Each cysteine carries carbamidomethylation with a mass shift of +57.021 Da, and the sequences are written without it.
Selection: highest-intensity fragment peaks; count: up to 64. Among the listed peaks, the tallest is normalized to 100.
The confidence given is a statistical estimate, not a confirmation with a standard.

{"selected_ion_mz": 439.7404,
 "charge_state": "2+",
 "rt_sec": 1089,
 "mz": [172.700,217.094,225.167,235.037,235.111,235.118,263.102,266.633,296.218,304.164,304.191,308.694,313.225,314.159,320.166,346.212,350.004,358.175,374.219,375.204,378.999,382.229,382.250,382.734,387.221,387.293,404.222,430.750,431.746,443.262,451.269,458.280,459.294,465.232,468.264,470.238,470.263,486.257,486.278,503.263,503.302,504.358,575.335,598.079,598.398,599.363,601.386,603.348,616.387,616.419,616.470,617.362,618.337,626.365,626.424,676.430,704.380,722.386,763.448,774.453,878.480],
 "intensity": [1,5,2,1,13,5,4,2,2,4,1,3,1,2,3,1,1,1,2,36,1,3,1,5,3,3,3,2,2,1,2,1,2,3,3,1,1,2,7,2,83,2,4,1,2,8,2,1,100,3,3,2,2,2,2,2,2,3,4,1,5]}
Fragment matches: 235.111 is a2+, 263.102 is b2+, 304.164 is y2+, 308.694 is y5++, 313.225 is internal LKA, 358.175 is b3-H2O+, 375.204 is y3+, 382.229 is y6++, 486.278 is b4-H2O+, 503.302 is y4+, 599.363 is y5-NH3+, 616.387 is y5+, 704.380 is b6+, 763.448 is y6+, 878.480 is precursor+
Suggested sequence: DFLKAER
Chance of being right: 98%
PTMs: none
Chemical formula: C39H63N11O12
Theoretical neutral mass: 877.4658 Da
Intensity explained: 73%
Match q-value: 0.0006
Observed mass: 877.466 Da
Stretches of unproven order: none

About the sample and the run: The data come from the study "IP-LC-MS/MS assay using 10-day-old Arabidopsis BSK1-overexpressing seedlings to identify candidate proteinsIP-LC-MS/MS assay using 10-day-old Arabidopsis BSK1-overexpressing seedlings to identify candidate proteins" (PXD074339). Species: Arabidopsis thaliana. The digest was prepared with trypsin. Precursors were fragmented using CID; instrument: timsTOF Pro.